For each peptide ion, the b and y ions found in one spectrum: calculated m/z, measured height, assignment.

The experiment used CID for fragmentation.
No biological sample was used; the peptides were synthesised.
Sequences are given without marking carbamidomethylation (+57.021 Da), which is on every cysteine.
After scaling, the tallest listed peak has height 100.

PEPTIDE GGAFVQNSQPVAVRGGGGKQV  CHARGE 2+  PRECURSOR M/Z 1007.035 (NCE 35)
```text
333.16,3 <b4>
432.22,7 <b5>
514.30,3 <y11++>
560.28,4 <b6>
602.33,5 <y7>
727.40,2 <y15++>
758.43,26 <y8>
761.36,6 <b8>
791.43,9 <y16++>
791.91,1 <b17++>
840.96,11 <y17++>
857.50,17 <y9>
884.47,11 <b19++>
889.42,10 <b9>
914.49,7 <y18++>
928.53,35 <y10>
948.50,34 <b20++>
950.01,16 <y19++>
978.52,1 <y20++>
1027.60,2 <y11>
1085.54,4 <b11>
1124.65,100 <y12>
1156.57,3 <b12>
1252.71,13 <y13>
1255.64,4 <b13>
1339.74,13 <y14>
1411.74,7 <b14>
1453.79,16 <y15>
1525.79,2 <b16>
1581.85,11 <y16>
1582.81,7 <b17>
1639.83,1 <b18>
```

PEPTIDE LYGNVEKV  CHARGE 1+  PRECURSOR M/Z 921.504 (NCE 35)
```text
277.15,4 <b2>
334.18,1 <b3>
375.22,18 <y3>
448.22,20 <b4>
474.29,24 <y4>
547.29,70 <b5>
588.34,12 <y5>
645.36,79 <y6>
676.33,82 <b6>
804.43,100 <b7>
808.42,20 <y7>
```

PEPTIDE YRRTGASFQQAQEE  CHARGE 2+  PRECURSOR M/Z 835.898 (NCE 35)
```text
277.10,1 <y2>
320.17,3 <b2>
405.16,3 <y3>
470.24,2 <b8++>
476.20,5 <y4>
534.27,6 <b9++>
598.30,13 <b10++>
604.26,4 <y5>
634.34,10 <b5>
697.85,27 <b12++>
705.38,2 <b6>
732.32,5 <y6>
754.37,10 <y13++>
762.37,100 <b13++>
792.41,3 <b7>
879.38,2 <y7>
939.48,3 <b8>
1067.54,3 <b9>
1094.47,1 <y10>
1195.52,3 <y11>
1351.62,9 <y12>
```

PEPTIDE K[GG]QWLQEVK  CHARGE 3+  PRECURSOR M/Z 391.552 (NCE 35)
```text
147.11,6 <y1>
186.11,10 <b2++>
246.18,7 <y2>
252.14,8 <y4++>
279.15,26 <b3++>
308.69,10 <y5++>
335.69,58 <b4++>
371.20,22 <b2>
375.22,21 <y3>
399.72,6 <b5++>
401.73,24 <y6++>
464.24,11 <b6++>
465.76,4 <y7++>
503.28,100 <y4>
513.77,5 <b7++>
557.28,13 <b3>
616.37,25 <y5>
670.37,5 <b4>
802.45,16 <y6>
```

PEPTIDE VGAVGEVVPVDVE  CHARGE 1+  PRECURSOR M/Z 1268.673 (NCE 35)
```text
513.27,12 <b6>
558.28,52 <y5>
612.34,53 <b7>
657.35,26 <y6>
711.40,100 <b8>
756.41,5 <y7>
808.46,8 <b9>
907.52,33 <b10>
942.48,7 <y9>
1022.55,44 <b11>
1041.55,5 <y10>
1112.58,7 <y11>
1121.62,82 <b12>
1169.60,2 <y12>
```

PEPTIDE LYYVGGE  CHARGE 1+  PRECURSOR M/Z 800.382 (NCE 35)
```text
262.10,6 <y3>
277.15,25 <b2>
361.17,41 <y4>
440.22,73 <b3>
524.24,100 <y5>
539.29,59 <b4>
596.31,60 <b5>
653.33,51 <b6>
687.30,20 <y6>
```

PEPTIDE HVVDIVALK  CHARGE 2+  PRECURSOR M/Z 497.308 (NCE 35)
```text
147.11,3 <y1>
237.13,44 <b2>
260.20,4 <y2>
331.23,6 <y3>
332.19,3 <b6++>
336.20,2 <b3>
367.71,2 <b7++>
430.30,2 <y4>
451.23,9 <b4>
543.39,13 <y5>
564.31,5 <b5>
658.41,10 <y6>
663.38,8 <b6>
734.42,17 <b7>
757.48,100 <y7>
847.50,12 <b8>
856.55,20 <y8>
```

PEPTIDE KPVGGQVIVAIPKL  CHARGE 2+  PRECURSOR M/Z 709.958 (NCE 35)
```text
226.15,12 <b2>
260.20,5 <y2>
357.25,38 <y3>
426.80,1 <y8++>
439.27,4 <b5>
470.33,4 <y4>
475.30,2 <b10++>
519.34,2 <y10++>
531.84,2 <b11++>
541.37,7 <y5>
567.32,3 <b6>
580.36,7 <b12++>
597.38,4 <y12++>
640.44,4 <y6>
644.41,7 <b13++>
645.91,14 <y13++>
666.39,13 <b7>
753.52,4 <y7>
779.48,5 <b8>
852.59,3 <y8>
878.55,9 <b9>
949.58,13 <b10>
980.65,2 <y9>
1037.67,1 <y10>
1062.67,100 <b11>
1094.69,6 <y11>
1159.72,5 <b12>
1193.76,3 <y12>
1290.81,4 <y13>
```

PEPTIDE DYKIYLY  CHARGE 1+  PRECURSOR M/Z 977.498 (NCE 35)
```text
407.19,7 <b3>
520.28,30 <b4>
683.34,40 <b5>
699.41,6 <y5>
796.42,100 <b6>
862.47,13 <y6>
```

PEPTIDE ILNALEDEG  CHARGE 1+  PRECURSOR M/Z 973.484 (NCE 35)
```text
341.22,2 <b3>
412.26,10 <b4>
525.34,17 <b5>
562.24,4 <y5>
633.27,4 <y6>
654.38,25 <b6>
747.32,14 <y7>
769.41,35 <b7>
860.40,3 <y8>
898.45,100 <b8>
```

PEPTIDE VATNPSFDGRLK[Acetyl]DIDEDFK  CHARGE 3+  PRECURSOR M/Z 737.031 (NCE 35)
```text
272.16,2 <b3>
294.18,5 <y2>
386.20,3 <b4>
483.26,1 <b5>
538.25,3 <y4>
653.28,1 <y5>
664.85,2 <b12++>
689.35,10 <y11++>
717.36,1 <b7>
722.36,2 <b13++>
746.87,3 <y12++>
766.36,2 <y6>
820.40,5 <y13++>
832.38,2 <b8>
836.42,2 <b15++>
863.92,3 <y14++>
881.39,3 <y7>
912.44,100 <y15++>
958.46,8 <b17++>
969.47,18 <y16++>
1019.99,30 <y17++>
1051.49,1 <y8>
1055.51,6 <y18++>
```